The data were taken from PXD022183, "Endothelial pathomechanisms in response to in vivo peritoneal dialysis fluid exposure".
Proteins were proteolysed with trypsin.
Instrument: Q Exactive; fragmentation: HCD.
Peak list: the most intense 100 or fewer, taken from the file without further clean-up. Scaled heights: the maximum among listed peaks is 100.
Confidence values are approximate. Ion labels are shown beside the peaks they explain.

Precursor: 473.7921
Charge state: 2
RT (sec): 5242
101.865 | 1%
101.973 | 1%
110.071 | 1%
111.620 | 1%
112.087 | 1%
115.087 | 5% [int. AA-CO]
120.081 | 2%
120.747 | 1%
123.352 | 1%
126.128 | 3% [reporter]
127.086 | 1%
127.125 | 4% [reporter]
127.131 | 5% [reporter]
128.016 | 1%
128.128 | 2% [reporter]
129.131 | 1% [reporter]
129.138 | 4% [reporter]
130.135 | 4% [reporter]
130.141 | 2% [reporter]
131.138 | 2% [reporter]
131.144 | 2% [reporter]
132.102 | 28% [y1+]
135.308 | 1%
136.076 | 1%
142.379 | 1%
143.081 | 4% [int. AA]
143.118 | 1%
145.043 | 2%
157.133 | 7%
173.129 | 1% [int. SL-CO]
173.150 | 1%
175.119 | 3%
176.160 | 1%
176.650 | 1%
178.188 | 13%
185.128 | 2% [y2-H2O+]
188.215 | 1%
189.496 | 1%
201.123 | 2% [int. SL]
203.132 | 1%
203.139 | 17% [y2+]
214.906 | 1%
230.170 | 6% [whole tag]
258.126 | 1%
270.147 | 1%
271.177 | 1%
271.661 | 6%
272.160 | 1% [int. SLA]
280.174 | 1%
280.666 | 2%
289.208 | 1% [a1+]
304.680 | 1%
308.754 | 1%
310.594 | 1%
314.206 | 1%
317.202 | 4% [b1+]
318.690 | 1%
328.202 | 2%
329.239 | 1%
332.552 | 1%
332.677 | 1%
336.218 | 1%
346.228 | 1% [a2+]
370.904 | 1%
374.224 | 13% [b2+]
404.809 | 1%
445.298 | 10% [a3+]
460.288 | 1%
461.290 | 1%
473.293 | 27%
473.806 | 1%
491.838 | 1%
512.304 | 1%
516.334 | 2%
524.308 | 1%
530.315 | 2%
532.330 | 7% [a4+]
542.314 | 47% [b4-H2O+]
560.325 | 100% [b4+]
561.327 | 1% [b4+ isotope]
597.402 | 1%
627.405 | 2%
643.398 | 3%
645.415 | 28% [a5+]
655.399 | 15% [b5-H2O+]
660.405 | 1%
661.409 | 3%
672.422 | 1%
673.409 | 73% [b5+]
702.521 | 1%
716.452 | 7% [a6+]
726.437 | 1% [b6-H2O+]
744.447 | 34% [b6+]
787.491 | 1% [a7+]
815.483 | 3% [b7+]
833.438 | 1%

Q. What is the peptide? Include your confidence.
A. [+229.1629]-SGVSLAAL, almost certain, 99%